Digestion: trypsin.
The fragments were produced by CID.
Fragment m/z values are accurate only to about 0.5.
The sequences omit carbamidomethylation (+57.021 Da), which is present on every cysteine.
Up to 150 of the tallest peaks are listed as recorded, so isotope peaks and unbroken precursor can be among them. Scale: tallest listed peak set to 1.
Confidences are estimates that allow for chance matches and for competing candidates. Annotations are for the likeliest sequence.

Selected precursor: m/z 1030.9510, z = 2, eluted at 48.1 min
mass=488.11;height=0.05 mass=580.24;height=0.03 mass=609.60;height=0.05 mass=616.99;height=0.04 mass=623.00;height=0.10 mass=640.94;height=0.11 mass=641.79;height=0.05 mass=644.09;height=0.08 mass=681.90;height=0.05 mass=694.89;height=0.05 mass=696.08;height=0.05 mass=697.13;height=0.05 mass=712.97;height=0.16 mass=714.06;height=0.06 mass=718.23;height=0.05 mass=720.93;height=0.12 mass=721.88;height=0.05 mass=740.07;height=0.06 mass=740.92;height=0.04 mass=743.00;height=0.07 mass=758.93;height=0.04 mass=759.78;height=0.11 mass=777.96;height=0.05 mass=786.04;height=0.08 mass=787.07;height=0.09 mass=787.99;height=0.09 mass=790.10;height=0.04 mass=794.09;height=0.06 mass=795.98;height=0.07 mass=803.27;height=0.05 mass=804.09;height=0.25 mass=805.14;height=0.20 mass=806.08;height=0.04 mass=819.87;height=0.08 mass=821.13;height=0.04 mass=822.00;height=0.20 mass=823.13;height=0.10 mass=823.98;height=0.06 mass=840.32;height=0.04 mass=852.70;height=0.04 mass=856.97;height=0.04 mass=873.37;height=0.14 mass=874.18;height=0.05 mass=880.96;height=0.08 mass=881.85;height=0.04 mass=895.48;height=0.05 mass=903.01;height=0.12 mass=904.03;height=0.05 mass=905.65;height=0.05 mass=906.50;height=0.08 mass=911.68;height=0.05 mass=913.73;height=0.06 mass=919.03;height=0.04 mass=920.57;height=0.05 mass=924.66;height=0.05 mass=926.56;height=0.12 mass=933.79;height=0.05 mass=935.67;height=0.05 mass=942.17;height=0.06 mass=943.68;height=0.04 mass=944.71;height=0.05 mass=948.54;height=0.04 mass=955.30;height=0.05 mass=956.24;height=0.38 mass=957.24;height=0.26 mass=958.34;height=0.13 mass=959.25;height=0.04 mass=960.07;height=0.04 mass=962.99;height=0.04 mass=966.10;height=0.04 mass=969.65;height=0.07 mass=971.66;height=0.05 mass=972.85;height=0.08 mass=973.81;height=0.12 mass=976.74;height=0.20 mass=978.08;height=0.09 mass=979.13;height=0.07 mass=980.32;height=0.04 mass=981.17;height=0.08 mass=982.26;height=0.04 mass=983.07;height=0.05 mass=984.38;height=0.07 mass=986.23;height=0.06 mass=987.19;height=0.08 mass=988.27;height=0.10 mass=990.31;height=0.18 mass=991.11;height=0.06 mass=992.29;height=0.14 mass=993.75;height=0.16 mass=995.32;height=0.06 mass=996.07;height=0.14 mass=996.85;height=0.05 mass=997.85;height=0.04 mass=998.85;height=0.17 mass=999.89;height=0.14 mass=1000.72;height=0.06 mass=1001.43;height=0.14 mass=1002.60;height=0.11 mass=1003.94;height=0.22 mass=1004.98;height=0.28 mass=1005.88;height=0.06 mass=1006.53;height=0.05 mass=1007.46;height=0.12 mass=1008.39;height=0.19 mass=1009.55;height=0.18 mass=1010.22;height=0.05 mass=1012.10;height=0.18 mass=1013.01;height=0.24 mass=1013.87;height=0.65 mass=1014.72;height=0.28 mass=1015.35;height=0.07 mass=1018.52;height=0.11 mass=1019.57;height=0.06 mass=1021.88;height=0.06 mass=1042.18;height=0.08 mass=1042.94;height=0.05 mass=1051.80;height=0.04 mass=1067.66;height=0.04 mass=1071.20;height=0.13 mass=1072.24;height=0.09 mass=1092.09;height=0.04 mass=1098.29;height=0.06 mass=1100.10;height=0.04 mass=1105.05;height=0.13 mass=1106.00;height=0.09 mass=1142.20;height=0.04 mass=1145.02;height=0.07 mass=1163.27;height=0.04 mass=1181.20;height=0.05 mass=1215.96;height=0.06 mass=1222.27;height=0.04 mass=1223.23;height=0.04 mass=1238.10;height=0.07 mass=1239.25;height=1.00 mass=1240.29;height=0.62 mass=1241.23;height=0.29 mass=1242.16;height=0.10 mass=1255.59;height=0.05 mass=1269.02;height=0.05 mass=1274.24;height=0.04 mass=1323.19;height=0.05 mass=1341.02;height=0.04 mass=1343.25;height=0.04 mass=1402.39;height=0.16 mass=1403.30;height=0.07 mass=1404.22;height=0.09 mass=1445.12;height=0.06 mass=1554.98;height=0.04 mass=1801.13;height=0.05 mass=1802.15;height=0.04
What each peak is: 1239.25 y11, 1240.29 y11+i, 956.24 y8, 957.24 y8+i, 804.09 b6-H2O, 822.00 b6, 990.31 b8, 1402.39 y12, 1071.20 y9, 1105.05 b9, 640.94 b5-H2O, 823.13 b6+i, 1072.24 y9+i, 1106.00 b9+i, 1403.30 y12+i, 991.11 b8+i, 794.09 a6, 488.11 y4, 641.79 b5-H2O+i, 616.99 y5, 919.03 b7
Sequence: YSM[Oxidation]CTYPADPNQELDLK
Match probability: 90%
PTMs: oxidation on M3; Formula: C88H133N21O32S2; Precursor mass error: +0.4 ppm; Share of listed intensity explained: 28%; Bond coverage: 7 of 16; Observed mass: 2059.887 Da; Residues the ladder does not order: Y1-T5, P10-Q12, L14-K17